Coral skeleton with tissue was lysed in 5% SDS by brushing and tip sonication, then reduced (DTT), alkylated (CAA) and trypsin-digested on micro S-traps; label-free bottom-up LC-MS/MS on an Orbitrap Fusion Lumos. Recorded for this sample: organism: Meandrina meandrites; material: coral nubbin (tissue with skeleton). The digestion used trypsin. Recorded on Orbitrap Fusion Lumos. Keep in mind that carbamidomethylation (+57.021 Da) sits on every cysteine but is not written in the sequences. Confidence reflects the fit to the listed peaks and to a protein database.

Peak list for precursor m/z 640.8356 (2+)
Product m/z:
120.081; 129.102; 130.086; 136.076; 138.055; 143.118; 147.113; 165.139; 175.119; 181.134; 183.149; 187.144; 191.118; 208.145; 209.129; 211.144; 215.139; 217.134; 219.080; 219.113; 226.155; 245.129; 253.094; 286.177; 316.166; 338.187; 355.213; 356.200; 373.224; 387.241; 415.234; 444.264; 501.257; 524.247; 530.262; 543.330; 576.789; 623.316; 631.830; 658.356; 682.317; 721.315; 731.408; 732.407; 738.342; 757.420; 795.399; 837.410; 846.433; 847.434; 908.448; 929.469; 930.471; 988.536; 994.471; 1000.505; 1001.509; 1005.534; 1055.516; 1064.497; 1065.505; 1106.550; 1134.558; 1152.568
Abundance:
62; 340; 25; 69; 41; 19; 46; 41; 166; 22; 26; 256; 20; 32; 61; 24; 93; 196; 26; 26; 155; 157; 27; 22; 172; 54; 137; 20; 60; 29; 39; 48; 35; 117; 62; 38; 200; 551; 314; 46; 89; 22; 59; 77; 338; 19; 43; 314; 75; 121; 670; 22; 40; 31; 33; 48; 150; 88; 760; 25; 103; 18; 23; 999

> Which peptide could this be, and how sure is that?
KPFAVDVGYER
Match probability: 99%

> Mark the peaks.
120.081 imm(F), 136.076 imm(Y), 175.119 y1+, 191.118 int. FA-CO, 208.145 b2-H2O+, 209.129 b2-NH3+, 217.134 int. PF-CO, 219.113 int. FA, 226.155 b2+, 245.129 int. PF, 316.166 int. PFA, 355.213 b3-H2O+, 356.200 b3-NH3+, 373.224 b3+, 415.234 int. PFAV, 444.264 b4+, 524.247 y4+, 530.262 int. PFAVD, 543.330 b5+, 576.789 y10++, 623.316 y5+, 631.830 parent-H2O++, 658.356 b6+, 721.315 y6-NH3+, 738.342 y6+, 757.420 b7+, 837.410 y7+, 908.448 y8+, 1055.516 y9+, 1106.550 b10+, 1134.558 y10-H2O+, 1152.568 y10+